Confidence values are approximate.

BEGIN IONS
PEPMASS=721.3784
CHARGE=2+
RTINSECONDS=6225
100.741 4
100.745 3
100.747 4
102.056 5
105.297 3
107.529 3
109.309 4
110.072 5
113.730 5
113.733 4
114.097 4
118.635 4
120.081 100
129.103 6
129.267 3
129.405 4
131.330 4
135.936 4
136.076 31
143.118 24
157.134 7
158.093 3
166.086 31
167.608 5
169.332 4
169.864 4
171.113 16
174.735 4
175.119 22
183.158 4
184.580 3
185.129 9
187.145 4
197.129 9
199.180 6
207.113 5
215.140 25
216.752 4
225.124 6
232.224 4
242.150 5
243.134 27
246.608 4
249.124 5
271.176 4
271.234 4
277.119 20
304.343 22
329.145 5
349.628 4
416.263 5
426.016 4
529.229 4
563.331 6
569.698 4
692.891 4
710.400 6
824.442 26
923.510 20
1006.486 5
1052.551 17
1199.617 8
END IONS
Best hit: ELFEVNFFGALR - 99%
Modified residues: none; Formula: C69H100N16O18; Precursor error: +1.5 ppm; Intensity explained: 53%; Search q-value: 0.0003
Identified fragments:
mz,ion
102.056,a1
120.081,Imm-F
157.134,internal AL-CO
158.093,y1-NH3
175.119,y1
185.129,internal AL
215.140,a2
225.124,b2-H2O
242.150,internal GAL
243.134,b2
249.124,internal FE-CO
271.176,y2-NH3
277.119,internal FE
416.263,y4
563.331,y5
710.400,y6
824.442,y7
923.510,y8
1052.551,y9
1199.617,y10

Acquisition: Protein digestion was performed with trypsin. Run on Q Exactive.